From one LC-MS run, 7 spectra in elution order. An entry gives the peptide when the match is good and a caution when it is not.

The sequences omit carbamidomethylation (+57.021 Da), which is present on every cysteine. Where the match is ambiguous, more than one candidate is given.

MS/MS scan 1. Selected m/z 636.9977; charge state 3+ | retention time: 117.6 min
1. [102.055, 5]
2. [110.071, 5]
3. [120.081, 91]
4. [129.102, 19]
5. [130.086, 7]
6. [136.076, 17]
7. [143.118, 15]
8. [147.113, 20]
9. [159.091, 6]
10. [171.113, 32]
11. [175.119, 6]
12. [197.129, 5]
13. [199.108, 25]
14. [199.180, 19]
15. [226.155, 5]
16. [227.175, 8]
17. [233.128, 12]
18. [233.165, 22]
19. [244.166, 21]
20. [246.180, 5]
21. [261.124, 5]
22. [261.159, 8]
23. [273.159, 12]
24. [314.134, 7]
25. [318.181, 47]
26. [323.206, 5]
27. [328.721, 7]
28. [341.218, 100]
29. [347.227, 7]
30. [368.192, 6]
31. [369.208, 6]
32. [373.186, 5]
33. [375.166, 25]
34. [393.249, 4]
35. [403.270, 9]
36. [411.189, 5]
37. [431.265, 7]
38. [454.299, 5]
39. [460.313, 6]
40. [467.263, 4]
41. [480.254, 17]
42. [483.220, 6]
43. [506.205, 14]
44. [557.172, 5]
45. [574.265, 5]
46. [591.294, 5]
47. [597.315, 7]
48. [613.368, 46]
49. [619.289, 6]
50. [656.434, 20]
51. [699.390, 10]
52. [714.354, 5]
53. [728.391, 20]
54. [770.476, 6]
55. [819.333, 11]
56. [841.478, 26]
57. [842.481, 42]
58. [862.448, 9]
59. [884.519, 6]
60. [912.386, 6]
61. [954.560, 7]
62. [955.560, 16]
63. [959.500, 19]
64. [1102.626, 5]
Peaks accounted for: 147.113 = y1; 246.180 = y2; 347.227 = y3; 460.313 = y4; 656.434 = y6; 328.721 = y6^2; 770.476 = y7; 884.519 = y8; 227.175 = b2; 912.386 = b7; 129.102 = y1-H2O; 130.086 = y1-NH3; 199.180 = a2; 102.055 = immonium E; 136.076 = immonium Y
Leading candidate: ILYM[+15.9949]MDEINNPVLTVK
Estimated confidence: 50%
Lower-ranked matches: ILYMM[+15.9949]DEINNPVLTVK (confidence 40%)
Localization is not certain.
Likely also present: GLFIIDPNGVVK (2+, m/z 636.37): 171.113 = b2; 318.181 = b3; 431.265 = b4; 613.368 = y6; 728.391 = y7; 841.478 = y8; 954.560 = y9

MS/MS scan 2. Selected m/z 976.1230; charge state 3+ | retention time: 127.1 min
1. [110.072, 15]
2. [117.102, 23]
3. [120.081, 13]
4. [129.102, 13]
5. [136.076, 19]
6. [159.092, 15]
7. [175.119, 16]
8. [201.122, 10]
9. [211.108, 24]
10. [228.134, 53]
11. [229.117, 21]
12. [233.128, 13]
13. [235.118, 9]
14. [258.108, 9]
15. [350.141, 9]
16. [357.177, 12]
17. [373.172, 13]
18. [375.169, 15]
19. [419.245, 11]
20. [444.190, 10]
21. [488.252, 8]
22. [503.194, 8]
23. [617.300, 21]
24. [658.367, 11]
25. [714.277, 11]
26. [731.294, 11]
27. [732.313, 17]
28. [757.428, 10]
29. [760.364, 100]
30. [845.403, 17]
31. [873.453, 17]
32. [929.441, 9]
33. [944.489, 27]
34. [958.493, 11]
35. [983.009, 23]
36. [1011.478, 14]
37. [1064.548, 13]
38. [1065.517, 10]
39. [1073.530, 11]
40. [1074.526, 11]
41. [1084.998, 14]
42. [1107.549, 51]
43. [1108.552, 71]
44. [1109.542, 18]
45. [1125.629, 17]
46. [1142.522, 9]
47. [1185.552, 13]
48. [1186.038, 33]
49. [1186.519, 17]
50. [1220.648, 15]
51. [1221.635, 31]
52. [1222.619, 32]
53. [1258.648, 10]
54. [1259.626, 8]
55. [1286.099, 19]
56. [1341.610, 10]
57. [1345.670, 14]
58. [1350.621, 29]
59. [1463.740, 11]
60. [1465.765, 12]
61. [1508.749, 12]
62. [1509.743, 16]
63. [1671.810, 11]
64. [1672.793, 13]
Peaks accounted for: 175.119 = y1; 488.252 = y4; 617.300 = y5; 732.313 = y6; 845.403 = y7; 958.493 = y8; 1073.530 = y9; 1258.648 = y11; 1345.670 = y12; 1508.749 = y13; 1671.810 = y14; 929.441 = y15^2; 1185.552 = y19^2; 228.134 = b2; 357.177 = b3; 1341.610 = y22-NH3^2; 211.108 = b2-NH3; 120.081 = immonium F; 136.076 = immonium Y; 159.092 = immonium W; 1074.526 = y9 13C; 1509.743 = y13 13C
Leading candidate: VQESISDFYWYYSGKDIIDEQGQR
Estimated confidence: 99%
Lower-ranked matches: none close
Likely also present: VEMENQIYAIPEDIMR (2+, m/z 975.97): 229.117 = b2; 419.245 = y3; 760.364 = y6; 873.453 = y7; 944.489 = y8; 1107.549 = y9

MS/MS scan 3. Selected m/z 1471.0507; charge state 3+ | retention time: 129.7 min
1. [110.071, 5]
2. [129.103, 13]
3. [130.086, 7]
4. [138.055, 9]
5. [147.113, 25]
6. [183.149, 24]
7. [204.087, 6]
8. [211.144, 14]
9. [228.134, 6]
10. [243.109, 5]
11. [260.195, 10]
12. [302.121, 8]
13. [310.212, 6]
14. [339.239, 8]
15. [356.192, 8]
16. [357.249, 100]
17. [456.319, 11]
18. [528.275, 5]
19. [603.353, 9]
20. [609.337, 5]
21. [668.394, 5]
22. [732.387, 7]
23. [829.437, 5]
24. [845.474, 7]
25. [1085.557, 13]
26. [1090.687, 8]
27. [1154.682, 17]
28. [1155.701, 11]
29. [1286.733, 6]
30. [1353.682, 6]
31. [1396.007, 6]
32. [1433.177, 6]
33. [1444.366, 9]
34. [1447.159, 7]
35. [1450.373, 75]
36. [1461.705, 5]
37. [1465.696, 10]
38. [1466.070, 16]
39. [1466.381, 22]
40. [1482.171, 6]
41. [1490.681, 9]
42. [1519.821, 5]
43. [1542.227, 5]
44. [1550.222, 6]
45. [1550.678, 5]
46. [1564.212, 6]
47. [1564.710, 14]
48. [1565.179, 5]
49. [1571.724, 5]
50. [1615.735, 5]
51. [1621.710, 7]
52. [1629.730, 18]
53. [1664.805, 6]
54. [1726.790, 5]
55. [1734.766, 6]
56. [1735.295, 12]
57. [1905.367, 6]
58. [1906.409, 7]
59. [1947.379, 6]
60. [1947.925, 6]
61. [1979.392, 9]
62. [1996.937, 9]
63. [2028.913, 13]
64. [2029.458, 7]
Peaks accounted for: 147.113 = y1; 260.195 = y2; 357.249 = y3; 456.319 = y4; 603.353 = y5; 732.387 = y6; 845.474 = y7; 1154.682 = y10; 1519.821 = y13; 228.134 = b2; 356.192 = b3; 528.275 = b5; 1085.557 = b10; 129.103 = y1-H2O; 130.086 = y1-NH3; 339.239 = y3-H2O; 668.394 = y6-CH4SO; 1090.687 = y10-CH4SO; 609.337 = b6-H2O; 310.212 = internal PIV; 110.071 = immonium H
Leading candidate: LNQATVTSNRPGLFYGQCSEICGSNHSFMPIVLEM[+15.9949]VPLK
Estimated confidence: 90%
Lower-ranked matches: none close

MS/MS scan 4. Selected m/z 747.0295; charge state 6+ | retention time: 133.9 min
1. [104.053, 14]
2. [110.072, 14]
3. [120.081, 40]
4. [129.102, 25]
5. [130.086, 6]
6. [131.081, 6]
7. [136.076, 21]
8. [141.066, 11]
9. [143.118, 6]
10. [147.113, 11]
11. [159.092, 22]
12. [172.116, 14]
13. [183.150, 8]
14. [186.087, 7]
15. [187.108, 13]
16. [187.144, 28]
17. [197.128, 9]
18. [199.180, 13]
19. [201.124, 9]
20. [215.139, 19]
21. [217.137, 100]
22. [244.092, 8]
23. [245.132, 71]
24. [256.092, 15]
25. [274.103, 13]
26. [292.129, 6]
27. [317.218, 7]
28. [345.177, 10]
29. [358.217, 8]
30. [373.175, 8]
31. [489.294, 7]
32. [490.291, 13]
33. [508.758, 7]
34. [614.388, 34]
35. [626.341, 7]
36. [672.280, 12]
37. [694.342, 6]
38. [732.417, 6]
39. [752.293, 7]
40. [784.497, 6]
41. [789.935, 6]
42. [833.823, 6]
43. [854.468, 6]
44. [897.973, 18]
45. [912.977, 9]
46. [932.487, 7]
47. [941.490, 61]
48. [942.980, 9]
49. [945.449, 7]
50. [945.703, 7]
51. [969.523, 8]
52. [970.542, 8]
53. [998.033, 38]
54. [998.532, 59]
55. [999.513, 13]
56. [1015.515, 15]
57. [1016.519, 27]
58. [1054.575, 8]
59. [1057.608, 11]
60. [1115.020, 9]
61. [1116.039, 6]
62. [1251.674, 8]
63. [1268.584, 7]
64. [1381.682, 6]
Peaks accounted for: 147.113 = y1; 694.342 = y11^2; 1115.020 = y18^2; 274.103 = b3; 373.175 = b4; 129.102 = y1-H2O; 130.086 = y1-NH3; 141.066 = b2-H2O; 256.092 = b3-H2O; 1116.039 = b20-H2O^2; 131.081 = a2; 345.177 = a4; 110.072 = immonium H; 120.081 = immonium F; 136.076 = immonium Y
Leading candidate: GTDVITLLNTVHYDSDQFKTPQEFNPEHFLDDNHSFKK
Estimated confidence: 60%
Lower-ranked matches: none close

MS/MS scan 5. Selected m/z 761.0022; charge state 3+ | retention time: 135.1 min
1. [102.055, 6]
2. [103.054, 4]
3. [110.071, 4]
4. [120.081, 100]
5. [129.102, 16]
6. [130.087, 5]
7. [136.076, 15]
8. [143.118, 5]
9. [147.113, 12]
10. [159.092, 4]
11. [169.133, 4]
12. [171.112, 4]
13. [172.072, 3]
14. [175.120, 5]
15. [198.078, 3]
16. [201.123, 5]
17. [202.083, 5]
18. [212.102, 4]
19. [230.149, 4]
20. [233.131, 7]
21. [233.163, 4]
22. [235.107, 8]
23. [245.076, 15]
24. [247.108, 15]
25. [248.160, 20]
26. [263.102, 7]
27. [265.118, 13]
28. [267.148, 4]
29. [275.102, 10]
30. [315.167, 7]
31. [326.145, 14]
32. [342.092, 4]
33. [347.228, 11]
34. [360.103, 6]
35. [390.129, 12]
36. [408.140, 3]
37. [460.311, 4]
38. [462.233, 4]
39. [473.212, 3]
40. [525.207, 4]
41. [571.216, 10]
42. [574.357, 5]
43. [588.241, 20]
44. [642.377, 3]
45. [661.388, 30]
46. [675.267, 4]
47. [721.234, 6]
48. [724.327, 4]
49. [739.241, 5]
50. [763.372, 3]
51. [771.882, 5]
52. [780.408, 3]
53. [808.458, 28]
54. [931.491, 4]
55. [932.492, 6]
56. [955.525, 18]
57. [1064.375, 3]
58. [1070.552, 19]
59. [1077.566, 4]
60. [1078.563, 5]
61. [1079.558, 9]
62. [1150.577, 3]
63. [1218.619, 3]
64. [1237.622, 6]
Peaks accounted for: 147.113 = y1; 248.160 = y2; 347.228 = y3; 460.311 = y4; 574.357 = y5; 661.388 = y6; 808.458 = y7; 955.525 = y8; 1070.552 = y9; 771.882 = y14^2; 408.140 = b3; 739.241 = b6; 1064.375 = b10; 129.102 = y1-H2O; 130.087 = y1-NH3; 230.149 = y2-H2O; 763.372 = y14-NH3^2; 275.102 = b2-H2O; 390.129 = b3-H2O; 721.234 = b6-H2O; 102.055 = a1; 265.118 = a2; 172.072 = internal GN; 201.123 = internal VT; 202.083 = internal SN; 212.102 = internal PGG; 235.107 = internal FS; 245.076 = internal DE; 263.102 = internal FD; 315.167 = internal SNL; 326.145 = internal PGGN; 342.092 = internal DED-H2O; 360.103 = internal DED; 462.233 = internal FSNL; 473.212 = internal PGGNF; 588.241 = internal PGGNFD; 120.081 = immonium F; 136.076 = immonium Y
Leading candidate: EYDEDSPGGNFDFFSNLVTK
Estimated confidence: 99%
Lower-ranked matches: none close

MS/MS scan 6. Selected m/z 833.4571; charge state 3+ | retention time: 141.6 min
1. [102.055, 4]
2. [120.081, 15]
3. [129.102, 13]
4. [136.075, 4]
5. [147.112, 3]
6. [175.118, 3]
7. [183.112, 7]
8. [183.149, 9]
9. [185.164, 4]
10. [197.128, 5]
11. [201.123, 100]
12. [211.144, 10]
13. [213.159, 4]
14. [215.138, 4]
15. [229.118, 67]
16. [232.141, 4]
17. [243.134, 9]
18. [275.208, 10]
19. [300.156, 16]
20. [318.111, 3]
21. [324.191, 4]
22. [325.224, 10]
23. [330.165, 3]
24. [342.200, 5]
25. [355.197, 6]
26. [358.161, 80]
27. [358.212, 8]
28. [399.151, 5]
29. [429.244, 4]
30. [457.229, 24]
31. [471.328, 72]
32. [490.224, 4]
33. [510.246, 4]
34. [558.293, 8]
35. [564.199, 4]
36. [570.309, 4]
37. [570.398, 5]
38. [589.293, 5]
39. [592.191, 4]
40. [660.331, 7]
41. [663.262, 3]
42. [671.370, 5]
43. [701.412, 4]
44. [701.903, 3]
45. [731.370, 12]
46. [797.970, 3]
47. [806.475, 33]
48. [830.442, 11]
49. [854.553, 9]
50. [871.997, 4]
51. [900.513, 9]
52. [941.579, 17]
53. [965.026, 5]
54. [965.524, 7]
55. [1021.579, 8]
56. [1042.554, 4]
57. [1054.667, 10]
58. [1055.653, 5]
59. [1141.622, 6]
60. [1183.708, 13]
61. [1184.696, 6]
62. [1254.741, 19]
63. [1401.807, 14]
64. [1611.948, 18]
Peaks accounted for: 147.112 = y1; 275.208 = y2; 471.328 = y4; 570.398 = y5; 854.553 = y8; 941.579 = y9; 1054.667 = y10; 1183.708 = y11; 1254.741 = y12; 1401.807 = y13; 701.412 = y13^2; 1611.948 = y15; 806.475 = y15^2; 871.997 = y16^2; 900.513 = y17^2; 965.026 = y18^2; 1021.579 = y19^2; 229.118 = b2; 358.161 = b3; 457.229 = b4; 570.309 = b5; 129.102 = y1-H2O; 797.970 = y15-NH3^2; 201.123 = a2; 330.165 = a3; 183.149 = internal PL-CO; 185.164 = internal VL-CO; 197.128 = internal VP; 211.144 = internal PL; 213.159 = internal VL; 215.138 = internal IE-CO; 243.134 = internal IE; 300.156 = internal LEG; 318.111 = internal EGM; 324.191 = internal IEV-H2O; 325.224 = internal PVK; 342.200 = internal IEV; 358.212 = internal PLF; 558.293 = internal PLFAE; 102.055 = immonium E; 120.081 = immonium F; 965.524 = y18^2 13C
Leading candidate: DIEVLEGMPLFAELSGNLVPVKK
Estimated confidence: 99%
Lower-ranked matches: none close

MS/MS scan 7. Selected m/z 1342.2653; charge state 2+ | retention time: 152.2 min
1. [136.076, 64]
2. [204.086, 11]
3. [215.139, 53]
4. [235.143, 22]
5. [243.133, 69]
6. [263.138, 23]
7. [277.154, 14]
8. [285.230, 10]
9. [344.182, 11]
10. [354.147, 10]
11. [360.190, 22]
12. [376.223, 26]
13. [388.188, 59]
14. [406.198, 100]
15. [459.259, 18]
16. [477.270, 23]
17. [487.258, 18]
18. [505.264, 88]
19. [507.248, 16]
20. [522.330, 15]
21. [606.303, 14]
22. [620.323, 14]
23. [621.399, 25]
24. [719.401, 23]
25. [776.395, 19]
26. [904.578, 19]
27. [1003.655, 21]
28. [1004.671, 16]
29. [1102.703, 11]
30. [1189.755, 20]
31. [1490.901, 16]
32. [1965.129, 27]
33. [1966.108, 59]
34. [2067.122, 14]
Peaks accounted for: 522.330 = y4; 621.399 = y5; 904.578 = y8; 1003.655 = y9; 1189.755 = y11; 1490.901 = y14; 1965.129 = y18; 243.133 = b2; 406.198 = b3; 505.264 = b4; 719.401 = b6; 388.188 = b3-H2O; 487.258 = b4-H2O; 215.139 = a2; 477.270 = a4; 235.143 = internal YV-CO; 263.138 = internal YV; 277.154 = internal IY; 376.223 = internal IYV; 136.076 = immonium Y
Leading candidate: EIYVITPETFSTISVVGLIVYVIK
Estimated confidence: 90%
Lower-ranked matches: none close

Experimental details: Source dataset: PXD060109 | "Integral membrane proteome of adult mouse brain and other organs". Source species: Mus musculus. The sample: genotype: wild type; material: heart; extract: integral membrane fraction (carbonate-extracted); time: adult. The proteins had been digested by trypsin.